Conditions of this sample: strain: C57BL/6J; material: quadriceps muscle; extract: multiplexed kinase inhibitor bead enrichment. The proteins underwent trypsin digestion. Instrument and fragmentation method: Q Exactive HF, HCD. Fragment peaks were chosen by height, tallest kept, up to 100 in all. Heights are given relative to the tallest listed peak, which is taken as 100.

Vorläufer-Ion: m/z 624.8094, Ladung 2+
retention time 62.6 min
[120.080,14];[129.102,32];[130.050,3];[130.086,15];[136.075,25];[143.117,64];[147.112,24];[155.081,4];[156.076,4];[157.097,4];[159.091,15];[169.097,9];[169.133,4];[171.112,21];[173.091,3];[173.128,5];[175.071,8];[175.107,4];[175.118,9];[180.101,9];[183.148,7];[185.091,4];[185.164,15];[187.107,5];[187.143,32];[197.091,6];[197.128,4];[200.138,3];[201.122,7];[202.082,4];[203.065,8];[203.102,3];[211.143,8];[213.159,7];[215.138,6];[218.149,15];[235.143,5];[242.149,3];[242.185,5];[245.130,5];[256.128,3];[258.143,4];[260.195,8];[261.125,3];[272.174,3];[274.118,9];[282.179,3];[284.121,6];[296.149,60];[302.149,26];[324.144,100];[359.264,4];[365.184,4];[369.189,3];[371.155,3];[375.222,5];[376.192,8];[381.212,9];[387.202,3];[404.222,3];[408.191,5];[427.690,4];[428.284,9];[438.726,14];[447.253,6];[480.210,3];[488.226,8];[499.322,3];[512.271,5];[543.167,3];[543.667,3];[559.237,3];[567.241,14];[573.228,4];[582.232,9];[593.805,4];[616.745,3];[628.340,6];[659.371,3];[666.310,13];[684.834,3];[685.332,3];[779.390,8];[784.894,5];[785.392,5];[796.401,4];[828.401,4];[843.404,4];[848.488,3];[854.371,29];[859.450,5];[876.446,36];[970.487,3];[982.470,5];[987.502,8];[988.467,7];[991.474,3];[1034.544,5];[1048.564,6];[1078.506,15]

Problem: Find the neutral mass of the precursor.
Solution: 1247.604 Da. Working: subtract the proton mass 1.00728 from the m/z, then multiply by 2.

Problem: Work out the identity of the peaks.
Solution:
a(2) 143.117
y(8) 876.446
y(1)-H2O 129.102
y(1) 147.112
b(2) 171.112
y(10) 1078.506
y(1)-NH3 130.086
y(5) 567.241
y(8) 2+ 438.726
y(6) 666.310
y(7) 779.390
internal-PLVSD 512.271
y(3) 365.184
b(3) 258.143
y(9) 991.474
y(2)-NH3 261.125
y(4) 480.210

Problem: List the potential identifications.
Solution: GISDPLVSDSMK
Certainty: 99%

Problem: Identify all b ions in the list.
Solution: b2 and b3.

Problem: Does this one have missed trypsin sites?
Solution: No missed sites.